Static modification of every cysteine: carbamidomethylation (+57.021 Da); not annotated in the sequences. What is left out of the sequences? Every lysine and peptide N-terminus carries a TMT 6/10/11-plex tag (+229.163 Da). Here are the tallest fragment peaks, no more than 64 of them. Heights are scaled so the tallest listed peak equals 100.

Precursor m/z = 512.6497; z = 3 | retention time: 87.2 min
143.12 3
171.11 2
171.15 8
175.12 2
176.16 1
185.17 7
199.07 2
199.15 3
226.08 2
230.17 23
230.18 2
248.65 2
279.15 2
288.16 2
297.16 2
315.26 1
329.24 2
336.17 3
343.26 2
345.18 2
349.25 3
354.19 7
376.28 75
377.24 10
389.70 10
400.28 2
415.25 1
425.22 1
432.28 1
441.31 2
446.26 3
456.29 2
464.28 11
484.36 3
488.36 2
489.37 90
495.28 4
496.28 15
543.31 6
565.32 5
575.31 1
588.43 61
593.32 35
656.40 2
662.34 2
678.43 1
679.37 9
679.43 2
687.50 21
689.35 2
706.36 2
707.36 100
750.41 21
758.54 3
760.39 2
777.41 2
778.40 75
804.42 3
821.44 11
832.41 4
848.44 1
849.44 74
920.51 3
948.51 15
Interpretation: FSENAAVVIK
Chance of being right: 0.99
Other possibilities: -
Calculated mass: 1534.9125 Da; Matched intensity: 87%; Bonds covered: 9 of 9; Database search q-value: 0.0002; Protein match: Large ribosomal subunit protein uL14 (rplN, B8G1X6); Residues: 79-88; Protein's organism: Desulfitobacterium hafniense; Neutral mass: 1534.927 Da
Annotation: y1 (376.28); y2 (489.37); y3 (588.43); y4 (687.50); y5 (758.54); b1 (377.24); b2 (464.28); b3 (593.32); b4 (707.36); b5 (778.40); b6 (849.44); b7 (948.51); b2-H2O (446.26); b3-H2O (575.31); b4-H2O (689.35); b5-H2O (760.39); b6-NH3 (832.41); a1 (349.25); a3 (565.32); a4 (679.37); a5 (750.41); a6 (821.44); a7 (920.51); int. AV-CO (143.12); int. AV (171.11); int. VV-CO (171.15); int. VV (199.15); cleaved tag (230.17)

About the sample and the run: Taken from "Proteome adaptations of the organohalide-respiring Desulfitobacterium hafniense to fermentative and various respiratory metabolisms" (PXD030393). The sample analysed here came from Desulfitobacterium hafniense DCB-2. The sample: strain: DCB-2; material: cells; extract: OFF-Gel peptide fraction; fraction: 07. Enzymatic digestion was performed using trypsin. Run on Orbitrap Fusion Lumos, fragmented with HCD.